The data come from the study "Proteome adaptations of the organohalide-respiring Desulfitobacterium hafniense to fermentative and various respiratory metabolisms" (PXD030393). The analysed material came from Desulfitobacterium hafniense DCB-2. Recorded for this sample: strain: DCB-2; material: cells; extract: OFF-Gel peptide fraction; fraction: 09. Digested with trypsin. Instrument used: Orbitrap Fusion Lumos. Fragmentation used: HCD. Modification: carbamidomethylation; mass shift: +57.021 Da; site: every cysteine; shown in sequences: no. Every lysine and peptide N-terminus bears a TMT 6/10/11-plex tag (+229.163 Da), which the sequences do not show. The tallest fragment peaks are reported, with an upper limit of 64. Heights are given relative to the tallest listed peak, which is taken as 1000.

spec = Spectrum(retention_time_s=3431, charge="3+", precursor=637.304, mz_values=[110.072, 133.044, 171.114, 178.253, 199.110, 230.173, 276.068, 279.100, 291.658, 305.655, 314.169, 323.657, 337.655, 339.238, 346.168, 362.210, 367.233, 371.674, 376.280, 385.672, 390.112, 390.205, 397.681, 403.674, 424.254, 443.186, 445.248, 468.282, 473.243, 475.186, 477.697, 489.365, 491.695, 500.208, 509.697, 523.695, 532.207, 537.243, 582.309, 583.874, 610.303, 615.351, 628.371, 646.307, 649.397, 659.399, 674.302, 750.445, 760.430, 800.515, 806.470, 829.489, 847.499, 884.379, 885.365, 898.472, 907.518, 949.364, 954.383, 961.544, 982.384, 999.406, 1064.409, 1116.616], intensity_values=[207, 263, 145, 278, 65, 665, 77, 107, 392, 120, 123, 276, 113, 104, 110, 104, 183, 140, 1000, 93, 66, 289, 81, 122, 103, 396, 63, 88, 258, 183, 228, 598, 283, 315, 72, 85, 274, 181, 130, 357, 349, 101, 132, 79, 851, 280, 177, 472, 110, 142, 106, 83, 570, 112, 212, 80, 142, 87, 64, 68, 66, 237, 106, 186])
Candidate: CM[+15.9949]HCDNPTCLK - near certain, 99%
Modifications: oxidation on M2
Chemical formula: C71[13C]8H130N20[15N]2O24S4
Calculated mass: 1908.8720 Da
Explained intensity: 58%
Bonds covered: 9 of 10
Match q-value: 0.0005
Source protein: 4Fe-4S ferredoxin iron-sulfur binding domain-containing protein (Dhaf_4394, B8FVJ7)
Precursor neutral mass: 1908.890 Da
Order not shown by the fragments: C4-D5
Fragment assignments: y(1) at 376.280, y(3) at 649.397, tag ion at 230.173, y(2) at 489.365, y(5) at 847.499, y(4) at 750.445, b(3)-CH4SO at 610.303, b(1) at 390.205, b(6)(2+) at 532.207, imm C(cam) at 133.044, b(2)-CH4SO at 473.243, b(6)-CH4SO at 999.406, b(5)-CH4SO at 885.365, imm H at 110.072, b(5)(2+) at 475.186, b(2) at 537.243, b(3) at 674.302, int. PT-CO at 171.114, b(3)(2+) at 337.655, a(1) at 362.210, y(5)(2+) at 424.254, b(5) at 949.364, b(6)-NH3(2+) at 523.695, y(5)-H2O at 829.489, a(3) at 646.307, int. CD at 276.068, y(6) at 961.544, int. CDN at 390.112, int. PT at 199.110
Probable co-eluting peptide: HTFPADK [z=2] - b(2) at 468.282, b(3) at 615.351, y(4) at 659.399, y(5) at 806.470, b(6) at 898.472, y(6) at 907.518